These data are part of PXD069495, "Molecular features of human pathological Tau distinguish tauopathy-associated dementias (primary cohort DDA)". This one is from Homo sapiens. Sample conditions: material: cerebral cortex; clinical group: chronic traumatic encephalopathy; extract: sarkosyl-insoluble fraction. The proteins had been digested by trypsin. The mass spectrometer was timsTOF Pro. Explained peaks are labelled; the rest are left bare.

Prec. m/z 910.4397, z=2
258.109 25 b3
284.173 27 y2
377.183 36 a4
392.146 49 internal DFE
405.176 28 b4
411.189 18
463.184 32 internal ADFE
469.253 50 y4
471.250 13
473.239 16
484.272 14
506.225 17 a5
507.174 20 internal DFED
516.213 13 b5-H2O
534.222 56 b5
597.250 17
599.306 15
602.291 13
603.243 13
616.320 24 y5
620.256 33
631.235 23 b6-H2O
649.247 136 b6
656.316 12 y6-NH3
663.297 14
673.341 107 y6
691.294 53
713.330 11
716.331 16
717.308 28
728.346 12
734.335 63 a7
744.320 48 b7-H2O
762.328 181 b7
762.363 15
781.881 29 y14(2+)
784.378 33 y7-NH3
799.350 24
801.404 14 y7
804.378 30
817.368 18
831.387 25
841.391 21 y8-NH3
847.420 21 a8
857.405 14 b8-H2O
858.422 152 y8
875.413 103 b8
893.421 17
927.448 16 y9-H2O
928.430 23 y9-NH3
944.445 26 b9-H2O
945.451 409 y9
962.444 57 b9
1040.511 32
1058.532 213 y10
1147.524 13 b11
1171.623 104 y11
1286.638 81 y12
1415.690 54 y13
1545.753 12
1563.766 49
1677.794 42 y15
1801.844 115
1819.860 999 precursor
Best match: AADFEDLLSGQGFNAHK 0.99
Molecular formula: C80H118N22O27
Theoretical neutral mass: 1818.8537 Da
Precursor error: +6.1 ppm
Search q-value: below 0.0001
Protein match: Auxilin (DNAJC6, O75061)
Taxon: Homo sapiens
Order not fixed by the main ion series: N14-A15, H16-K17